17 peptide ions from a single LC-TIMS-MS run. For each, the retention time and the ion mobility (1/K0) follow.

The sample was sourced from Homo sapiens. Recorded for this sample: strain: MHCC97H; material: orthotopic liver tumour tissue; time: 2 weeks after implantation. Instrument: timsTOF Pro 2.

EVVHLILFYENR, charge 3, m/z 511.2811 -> 1/K0 0.795, RT 48.3 min
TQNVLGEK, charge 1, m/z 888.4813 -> 1/K0 1.319, RT 12.2 min
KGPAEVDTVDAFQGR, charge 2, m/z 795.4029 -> 1/K0 1.029, RT 24.5 min
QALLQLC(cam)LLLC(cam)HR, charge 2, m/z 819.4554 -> 1/K0 1.104, RT 53.3 min
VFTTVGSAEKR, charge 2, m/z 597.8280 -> 1/K0 0.928, RT 13.7 min
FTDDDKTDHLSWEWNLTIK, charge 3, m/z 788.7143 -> 1/K0 0.932, RT 47.7 min
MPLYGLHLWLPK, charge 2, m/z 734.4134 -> 1/K0 1.060, RT 53.0 min
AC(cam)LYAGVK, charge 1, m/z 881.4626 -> 1/K0 1.317, RT 19.0 min
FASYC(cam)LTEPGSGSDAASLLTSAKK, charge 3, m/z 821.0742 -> 1/K0 1.047, RT 41.7 min
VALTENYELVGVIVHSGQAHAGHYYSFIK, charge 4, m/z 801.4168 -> 1/K0 1.070, RT 50.1 min
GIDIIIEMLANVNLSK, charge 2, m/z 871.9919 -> 1/K0 1.172, RT 59.0 min
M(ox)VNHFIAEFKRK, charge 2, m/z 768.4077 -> 1/K0 1.059, RT 20.8 min
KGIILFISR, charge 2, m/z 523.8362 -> 1/K0 0.866, RT 39.5 min
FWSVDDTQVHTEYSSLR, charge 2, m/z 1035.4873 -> 1/K0 1.203, RT 38.0 min
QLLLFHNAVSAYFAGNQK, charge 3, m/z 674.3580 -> 1/K0 0.943, RT 50.0 min
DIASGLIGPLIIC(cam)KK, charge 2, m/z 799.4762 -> 1/K0 1.112, RT 53.1 min
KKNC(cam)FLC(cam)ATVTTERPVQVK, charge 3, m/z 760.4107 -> 1/K0 1.028, RT 23.6 min